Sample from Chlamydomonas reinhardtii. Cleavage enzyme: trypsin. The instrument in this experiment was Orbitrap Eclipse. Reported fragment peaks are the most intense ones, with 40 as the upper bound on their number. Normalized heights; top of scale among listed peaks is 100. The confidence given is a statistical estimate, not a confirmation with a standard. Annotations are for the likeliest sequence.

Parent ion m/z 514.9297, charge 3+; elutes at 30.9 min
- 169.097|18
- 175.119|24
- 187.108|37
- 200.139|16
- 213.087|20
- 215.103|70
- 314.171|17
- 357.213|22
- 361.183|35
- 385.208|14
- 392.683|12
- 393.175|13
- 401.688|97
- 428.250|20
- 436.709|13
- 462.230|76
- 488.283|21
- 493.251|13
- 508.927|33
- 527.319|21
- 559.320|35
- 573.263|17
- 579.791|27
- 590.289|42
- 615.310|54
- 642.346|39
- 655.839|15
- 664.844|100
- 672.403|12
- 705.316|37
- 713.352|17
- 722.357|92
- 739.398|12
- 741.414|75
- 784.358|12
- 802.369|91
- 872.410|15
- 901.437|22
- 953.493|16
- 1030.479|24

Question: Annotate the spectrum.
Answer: 175.12 [y1 +R], 361.18 [y3 +AD], 462.23 [y4 +T], 590.29 [y5 +Q], 705.32 [y6 +D], 802.37 [y7 +P], 401.69 [y7++], 901.44 [y8 +V], 1030.48 [y9 +E], 579.79 [y10++ +K], 615.31 [y11++ +A], 664.84 [y12++ +V], 722.36 [y13++ +D], 215.10 [b2 +VD], 314.17 [b3 +V], 385.21 [b4 +A], 642.35 [b6 +KE], 741.41 [b7 +V], 953.49 [b9 +PD], 573.26 [y5-NH3], 784.36 [y7-H2O], 392.68 [y7-H2O++], 393.18 [y7-NH3++], 655.84 [y12-H2O++], 713.35 [y13-H2O++], 187.11 [a2], 357.21 [a4], 508.93 [p-H2O+++], 200.14 [internal-AK], 213.09 [internal-PD], 428.25 [internal-VAKE]

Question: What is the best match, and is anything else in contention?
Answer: VDVAKEVPDQTADR
Estimated probability: 99%
Looks chimeric with: KRAEEEELAAELR (3+), giving 488.28 [y4], 559.32 [y5], 672.40 [y6], 872.41 [b7]